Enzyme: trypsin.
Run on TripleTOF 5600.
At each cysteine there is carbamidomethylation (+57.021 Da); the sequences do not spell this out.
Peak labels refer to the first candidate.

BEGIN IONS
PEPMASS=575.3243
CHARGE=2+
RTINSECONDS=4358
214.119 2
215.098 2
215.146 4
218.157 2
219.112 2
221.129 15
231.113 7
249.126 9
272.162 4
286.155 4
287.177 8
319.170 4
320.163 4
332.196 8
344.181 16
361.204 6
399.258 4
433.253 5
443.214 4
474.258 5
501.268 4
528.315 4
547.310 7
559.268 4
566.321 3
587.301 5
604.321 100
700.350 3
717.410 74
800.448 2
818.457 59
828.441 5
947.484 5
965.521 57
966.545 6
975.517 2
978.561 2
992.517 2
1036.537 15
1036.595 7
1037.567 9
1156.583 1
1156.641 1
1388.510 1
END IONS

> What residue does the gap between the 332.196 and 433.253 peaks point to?
The match is threonine (T): gap 101.057, residue mass 101.048.

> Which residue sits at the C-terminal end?
R (arginine).

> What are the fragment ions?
{"361.204": "y2 +WR", "604.321": "y5 +GSV", "717.410": "y6 +L", "818.457": "y7 +T", "965.521": "y8 +F", "1036.537": "y9 +A", "332.196": "b3 +LAF", "433.253": "b4 +T", "975.517": "b9", "587.301": "y5-NH3", "800.448": "y7-H2O", "474.258": "y8-H2O^2", "528.315": "b5-H2O", "566.321": "prec-H2O^2", "219.112": "int AF", "221.129": "int FT-CO", "231.113": "int FT-H2O", "249.126": "int FT", "272.162": "int TLG", "286.155": "int VW", "320.163": "int AFT"}

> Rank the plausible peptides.
LAFTLGSVWR
Posterior probability: 99%

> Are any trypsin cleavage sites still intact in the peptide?
Count: 0.

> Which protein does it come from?
Aldehyde dehydrogenase 1 family, member A2 (aldh1a2, A0A8C7UYW2), residues 135 to 144; the same sequence is also encoded elsewhere (other genes: 12).

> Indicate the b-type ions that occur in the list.
b3, b4 and b9.

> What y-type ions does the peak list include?
y2, y5, y6, y7, y8 and y9.